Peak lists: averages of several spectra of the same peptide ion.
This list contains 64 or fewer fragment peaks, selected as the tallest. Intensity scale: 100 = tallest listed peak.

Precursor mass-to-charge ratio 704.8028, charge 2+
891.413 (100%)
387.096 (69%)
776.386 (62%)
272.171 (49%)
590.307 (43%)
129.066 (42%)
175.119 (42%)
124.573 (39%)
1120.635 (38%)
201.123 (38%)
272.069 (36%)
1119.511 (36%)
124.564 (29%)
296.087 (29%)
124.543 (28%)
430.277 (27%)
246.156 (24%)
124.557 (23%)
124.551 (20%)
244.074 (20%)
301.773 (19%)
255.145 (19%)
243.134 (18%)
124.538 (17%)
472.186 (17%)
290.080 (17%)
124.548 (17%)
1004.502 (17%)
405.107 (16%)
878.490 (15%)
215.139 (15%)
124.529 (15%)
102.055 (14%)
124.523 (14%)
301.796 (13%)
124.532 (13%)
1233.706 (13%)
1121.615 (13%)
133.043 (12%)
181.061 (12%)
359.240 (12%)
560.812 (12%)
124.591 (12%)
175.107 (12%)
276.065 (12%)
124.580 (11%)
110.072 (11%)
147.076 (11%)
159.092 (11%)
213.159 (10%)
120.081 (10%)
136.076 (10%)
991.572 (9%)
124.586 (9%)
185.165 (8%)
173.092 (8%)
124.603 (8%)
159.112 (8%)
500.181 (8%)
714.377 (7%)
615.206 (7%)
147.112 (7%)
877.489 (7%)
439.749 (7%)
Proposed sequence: EC[Carbamidomethyl]DIDWC[Carbamidomethyl]ALAR
Certainty: 99%
Formula: C58H89N17O20S2
Monoisotopic mass: 1407.5911 Da
Matched intensity: 40%
Fragment matches: 102.055 = a1 | 133.043 = C(cam) immonium | 159.092 = W immonium | 175.119 = y1 | 246.156 = y2 | 272.069 = b2-18 | 276.065 = int(C[Carbamidomethyl]D) | 290.080 = b2 | 359.240 = y3 | 387.096 = b3-18 | 405.107 = b3 | 430.277 = y4 | 500.181 = b4-18 | 590.307 = y5 | 615.206 = b5-18 | 776.386 = y6 | 891.413 = y7 | 1004.502 = y8

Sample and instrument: The biological material was derived from Escherichia coli. Which fragmentation method? HCD.